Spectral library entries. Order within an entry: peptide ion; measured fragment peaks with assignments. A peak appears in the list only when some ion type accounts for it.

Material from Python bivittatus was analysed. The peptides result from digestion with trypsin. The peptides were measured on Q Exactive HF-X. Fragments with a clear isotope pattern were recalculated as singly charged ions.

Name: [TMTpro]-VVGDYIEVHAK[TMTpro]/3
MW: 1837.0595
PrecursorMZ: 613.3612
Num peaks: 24
110.07 77 imm. H
136.08 30 imm. Y
181.11 4 internal HA-CO
209.10 10 internal HA
237.13 6 internal VH
243.13 8 internal IE
305.21 23 cleaved tag
376.29 9 a1
404.28 39 b1
451.32 67 y1
503.35 25 b2
522.36 85 y2
560.37 10 b3
659.42 100 y3
675.40 64 b4
758.48 15 y4
810.47 18 a5
838.46 75 b5
887.53 9 y5
951.55 22 b6
1052.59 6 a7
1080.59 39 b7
1163.67 5 y7
1179.66 17 b8
Estimated confidence: 0.99

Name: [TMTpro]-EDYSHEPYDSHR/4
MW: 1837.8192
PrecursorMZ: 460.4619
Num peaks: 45
110.07 83 imm. H
112.09 5 imm. R-NH3
136.08 100 imm. Y
156.59 16 y2^2+
158.09 5 y1-NH3
175.12 41 y1
191.10 3 y3-H2O^2+
197.10 5 internal SH-CO
200.11 27 y3^2+
207.09 3 internal SH-H2O
225.10 22 internal SH
239.11 7 internal HE-CO
249.10 6 internal HE-H2O
251.10 5 internal YS
267.11 12 internal HE
305.21 15 cleaved tag
312.18 17 y2
354.14 9 internal SHE
376.15 5 internal PYD
381.20 3 y3-H2O
382.18 3 y3-NH3
399.21 41 y3
434.26 20 b1
443.20 3 y7-H2O^2+
496.23 4 y4-H2O
514.24 35 y4
549.28 52 b2
677.30 13 y5
684.35 3 a3
712.35 14 b3
756.34 5 y6-H2O
774.35 50 y6
781.37 13 b4-H2O
799.38 35 b4
885.39 5 y7-H2O
903.39 9 y7
908.44 8 a5
918.43 14 b5-H2O
936.44 18 b5
1037.49 6 a6
1040.45 3 y8
1047.47 6 b6-H2O
1065.48 38 b6
1144.52 4 b7-H2O
1162.53 24 b7
Estimated confidence: 0.99